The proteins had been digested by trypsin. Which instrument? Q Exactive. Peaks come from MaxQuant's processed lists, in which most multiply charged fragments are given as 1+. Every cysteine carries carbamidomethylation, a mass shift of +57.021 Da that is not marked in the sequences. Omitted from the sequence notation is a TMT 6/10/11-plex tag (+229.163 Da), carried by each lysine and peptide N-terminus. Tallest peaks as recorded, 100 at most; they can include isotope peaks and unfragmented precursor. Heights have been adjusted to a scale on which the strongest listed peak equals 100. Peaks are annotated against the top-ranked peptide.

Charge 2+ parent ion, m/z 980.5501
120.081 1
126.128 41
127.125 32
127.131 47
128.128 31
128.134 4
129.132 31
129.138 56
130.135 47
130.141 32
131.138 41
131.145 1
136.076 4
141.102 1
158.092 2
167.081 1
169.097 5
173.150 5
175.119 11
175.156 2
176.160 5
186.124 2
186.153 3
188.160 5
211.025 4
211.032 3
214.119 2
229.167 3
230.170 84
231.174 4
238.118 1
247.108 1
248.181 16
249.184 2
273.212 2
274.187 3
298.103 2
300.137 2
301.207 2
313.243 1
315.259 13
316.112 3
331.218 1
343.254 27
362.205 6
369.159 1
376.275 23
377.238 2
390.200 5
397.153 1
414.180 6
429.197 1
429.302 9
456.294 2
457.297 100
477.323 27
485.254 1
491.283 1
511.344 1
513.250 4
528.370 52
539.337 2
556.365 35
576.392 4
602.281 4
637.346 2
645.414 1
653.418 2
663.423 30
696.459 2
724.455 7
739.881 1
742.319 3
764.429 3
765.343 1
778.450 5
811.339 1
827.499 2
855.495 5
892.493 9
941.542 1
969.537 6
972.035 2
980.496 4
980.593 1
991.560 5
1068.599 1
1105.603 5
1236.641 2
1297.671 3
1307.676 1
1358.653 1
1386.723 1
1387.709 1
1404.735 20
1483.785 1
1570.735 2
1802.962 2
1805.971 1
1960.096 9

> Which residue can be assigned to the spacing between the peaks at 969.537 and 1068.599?
Measured gap 99.062 versus residue mass 99.068: a match to valine (V).

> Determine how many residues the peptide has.
The peptide is 14 residues long.

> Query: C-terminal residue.
K, that is, lysine.

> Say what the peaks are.
376.275 → y1 +K
477.323 → y2 +T
576.392 → y3 +V
663.423 → y4 +S
778.450 → y5 +D
892.493 → y6 +N
991.560 → y7 +V
1105.603 → y8 +N
1236.641 → y9 +M
1307.676 → y10 +A
1404.735 → y11 +P
343.254 → b1 +L
457.297 → b2 +N
556.365 → b3 +V
653.418 → b4 +P
724.455 → b5 +A
855.495 → b6 +M
969.537 → b7 +N
1068.599 → b8 +V
1297.671 → b10 +ND
1483.785 → b12 +SV
645.414 → y4-H2O
1386.723 → y11-H2O
1387.709 → y11-NH3
539.337 → b3-NH3
315.259 → a1
429.302 → a2
528.370 → a3
696.459 → a5
827.499 → a6
941.542 → a7
972.035 → parent-NH3^2
1960.096 → parent
141.102 → PA-CO internal
169.097 → PA internal
186.124 → NV-CO internal
214.119 → NV internal
300.137 → PAM internal
414.180 → PAMN internal
513.250 → PAMNV internal
230.170 → cleaved tag
126.128 → tag reporter
127.125 → tag reporter
127.131 → tag reporter
128.128 → tag reporter
128.134 → tag reporter
129.132 → tag reporter
129.138 → tag reporter
130.135 → tag reporter
130.141 → tag reporter
131.138 → tag reporter
131.145 → tag reporter
231.174 → cleaved tag M+1

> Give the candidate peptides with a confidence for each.
- LNVPAMNVNDSVTK (almost certain)